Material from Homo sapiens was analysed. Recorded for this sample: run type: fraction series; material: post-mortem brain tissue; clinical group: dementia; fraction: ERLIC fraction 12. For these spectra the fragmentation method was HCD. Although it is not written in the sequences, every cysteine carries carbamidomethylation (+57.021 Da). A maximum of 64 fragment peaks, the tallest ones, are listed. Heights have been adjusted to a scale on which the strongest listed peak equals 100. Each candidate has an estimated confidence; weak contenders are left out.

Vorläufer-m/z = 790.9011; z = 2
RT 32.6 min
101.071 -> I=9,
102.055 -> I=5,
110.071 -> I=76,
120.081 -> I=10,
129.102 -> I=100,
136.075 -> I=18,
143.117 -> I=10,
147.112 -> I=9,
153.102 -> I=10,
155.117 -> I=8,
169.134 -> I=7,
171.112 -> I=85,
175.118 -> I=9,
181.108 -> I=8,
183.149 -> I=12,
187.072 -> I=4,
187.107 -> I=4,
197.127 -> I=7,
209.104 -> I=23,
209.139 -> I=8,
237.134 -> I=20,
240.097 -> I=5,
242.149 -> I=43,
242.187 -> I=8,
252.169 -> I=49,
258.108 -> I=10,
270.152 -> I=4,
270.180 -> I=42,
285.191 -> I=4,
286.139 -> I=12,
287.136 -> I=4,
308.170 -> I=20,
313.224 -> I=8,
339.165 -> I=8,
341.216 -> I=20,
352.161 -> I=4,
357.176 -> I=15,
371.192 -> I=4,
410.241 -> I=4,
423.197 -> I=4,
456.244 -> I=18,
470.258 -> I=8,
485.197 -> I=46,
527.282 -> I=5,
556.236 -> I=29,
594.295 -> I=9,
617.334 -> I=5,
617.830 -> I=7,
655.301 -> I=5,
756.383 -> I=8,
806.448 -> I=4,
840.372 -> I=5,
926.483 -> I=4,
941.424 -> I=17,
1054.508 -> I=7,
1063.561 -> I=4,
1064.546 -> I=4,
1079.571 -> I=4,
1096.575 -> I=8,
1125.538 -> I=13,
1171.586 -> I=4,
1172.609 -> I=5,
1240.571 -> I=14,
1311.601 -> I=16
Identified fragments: {"485.197": "y4", "556.236": "y5 +A", "655.301": "y6 +V", "840.372": "y8 +NA", "941.424": "y9 +T", "1054.508": "y10 +L", "1125.538": "y11 +A", "1240.571": "y12 +D", "1311.601": "y13 +A", "171.112": "b1 +[Acetyl]-K", "270.180": "b2 +V", "341.216": "b3 +A", "456.244": "b4 +D", "527.282": "b5 +A", "926.483": "b9", "1096.575": "b11 +VA", "617.334": "b12 2+ +H", "252.169": "b2-H2O", "1079.571": "b11-NH3", "143.117": "a1", "242.187": "a2", "313.224": "a3", "181.108": "internal AH-CO", "187.072": "internal AD", "209.104": "internal AH", "209.139": "internal HV-CO", "237.134": "internal HV", "242.149": "internal AVA", "258.108": "internal ADA", "286.139": "internal VAD", "287.136": "internal TNA", "308.170": "internal VAH", "352.161": "internal HVD", "357.176": "internal VADA", "371.192": "internal ADAL", "423.197": "internal AHVD", "110.071": "immonium H"}
Candidates: {"[Acetyl]-KVADALTNAVAHVDD": "very high, 99%"}
Mods: acetylation on the N-terminus; Formula: C67H109N19O25; Theoretical neutral mass: 1579.7842 Da; Error: +2.2 ppm; Protein: Hemoglobin subunit alpha (HBA1, P69905); Location: 62-76; Taxon: Homo sapiens; Order taken from the database: N8-A9, V13-D15